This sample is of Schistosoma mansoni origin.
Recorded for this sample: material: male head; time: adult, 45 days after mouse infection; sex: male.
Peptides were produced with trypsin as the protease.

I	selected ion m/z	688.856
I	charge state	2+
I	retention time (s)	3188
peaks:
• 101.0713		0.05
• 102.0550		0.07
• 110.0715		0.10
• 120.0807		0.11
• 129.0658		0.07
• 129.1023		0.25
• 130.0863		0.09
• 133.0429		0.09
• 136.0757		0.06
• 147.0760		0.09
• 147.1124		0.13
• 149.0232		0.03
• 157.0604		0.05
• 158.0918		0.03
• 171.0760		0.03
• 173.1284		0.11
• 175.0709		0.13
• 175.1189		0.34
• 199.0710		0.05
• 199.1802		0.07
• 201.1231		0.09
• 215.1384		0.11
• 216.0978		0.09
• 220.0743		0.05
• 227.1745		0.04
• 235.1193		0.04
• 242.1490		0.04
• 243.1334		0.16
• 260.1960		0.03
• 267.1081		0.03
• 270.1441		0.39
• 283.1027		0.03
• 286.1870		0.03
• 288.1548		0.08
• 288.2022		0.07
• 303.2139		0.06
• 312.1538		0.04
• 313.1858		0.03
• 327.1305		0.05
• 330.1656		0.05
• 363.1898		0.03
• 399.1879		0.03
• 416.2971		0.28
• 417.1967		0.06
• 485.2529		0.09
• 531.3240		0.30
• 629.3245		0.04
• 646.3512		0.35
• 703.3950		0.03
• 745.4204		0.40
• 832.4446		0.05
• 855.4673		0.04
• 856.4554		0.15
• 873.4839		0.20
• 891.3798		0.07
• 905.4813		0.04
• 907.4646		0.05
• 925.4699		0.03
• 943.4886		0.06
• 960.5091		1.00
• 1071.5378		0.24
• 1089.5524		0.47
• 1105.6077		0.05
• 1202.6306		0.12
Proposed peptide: SSLESQVDDLKR
Match confidence: 0.99
Mods: none
Molecular formula: C56H97N17O23
Monoisotopic mass: 1375.6943 Da
Backbone bonds with an ion: 10 of 11
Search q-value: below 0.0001
Annotation: 960.5091 -> y8, 1089.5524 -> y9, 745.4204 -> y6, 270.1441 -> b3-H2O, 646.3512 -> y5, 175.1189 -> y1, 531.3240 -> y4, 416.2971 -> y3, 1071.5378 -> y9-H2O, 873.4839 -> y7, 243.1334 -> internal LE, 856.4554 -> y7-NH3, 175.0709 -> b2, 1202.6306 -> y10, 215.1384 -> internal LE-CO, 173.1284 -> internal SL-CO, 147.0760 -> a2, 216.0978 -> internal SQ, 201.1231 -> internal SL, 288.1548 -> b3, 102.0550 -> imm. E, 417.1967 -> b4, 943.4886 -> y8-NH3, 303.2139 -> y2, 157.0604 -> b2-H2O, 330.1656 -> internal SLE, 101.0713 -> imm. Q, 855.4673 -> y7-H2O, 312.1538 -> internal SLE-H2O, 629.3245 -> y5-NH3, 286.1870 -> y2-NH3, 158.0918 -> y1-NH3, 399.1879 -> b4-H2O